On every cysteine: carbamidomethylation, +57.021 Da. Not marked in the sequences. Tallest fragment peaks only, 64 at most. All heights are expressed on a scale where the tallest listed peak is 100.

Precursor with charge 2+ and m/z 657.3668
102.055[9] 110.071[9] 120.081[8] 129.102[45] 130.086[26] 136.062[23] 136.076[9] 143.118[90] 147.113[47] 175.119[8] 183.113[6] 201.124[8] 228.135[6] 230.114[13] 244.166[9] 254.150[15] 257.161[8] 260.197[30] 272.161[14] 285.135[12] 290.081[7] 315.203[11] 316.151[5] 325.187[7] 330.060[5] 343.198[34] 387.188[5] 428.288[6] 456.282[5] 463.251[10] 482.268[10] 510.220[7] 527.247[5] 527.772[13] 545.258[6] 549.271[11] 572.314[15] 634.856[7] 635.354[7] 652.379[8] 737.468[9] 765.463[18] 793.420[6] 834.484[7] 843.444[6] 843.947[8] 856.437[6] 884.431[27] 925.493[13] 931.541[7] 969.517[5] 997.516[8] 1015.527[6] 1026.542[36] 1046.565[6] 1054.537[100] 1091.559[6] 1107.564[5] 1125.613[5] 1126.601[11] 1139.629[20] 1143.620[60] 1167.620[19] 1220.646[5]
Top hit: [Acetyl]-E[Glu->pyro-Glu]TKVPAKM[Oxidation]ELK
Probability: 0.90
Runners-up: none in contention
Modifications: acetylation on the N-terminus, cyclisation to pyroglutamate on E1 and oxidation on M8; Precursor neutral mass: 1312.719 Da; Residues the ladder does not order: E1-K3, P5-M8
Peaks accounted for: immonium E at 102.055; y1-H2O+ at 129.102; y1-NH3+ at 130.086; y1+ at 147.113; y2+ at 260.197; b8++ at 463.251; b4+ at 482.268; b9++ at 527.772; b8+ at 925.493; y8+ at 931.541; a9+ at 1026.542; b9+ at 1054.537; a10+ at 1139.629; b10+ at 1167.620

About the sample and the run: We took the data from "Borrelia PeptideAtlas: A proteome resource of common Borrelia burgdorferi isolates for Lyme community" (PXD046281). Species of origin: Borreliella burgdorferi. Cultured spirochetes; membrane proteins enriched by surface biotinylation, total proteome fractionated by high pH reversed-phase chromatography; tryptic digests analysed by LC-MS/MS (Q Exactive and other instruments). Sample details: run type: fraction series; strain: B31-5A4; extract: total proteome, high pH reversed-phase fractionation; fraction: fraction 2.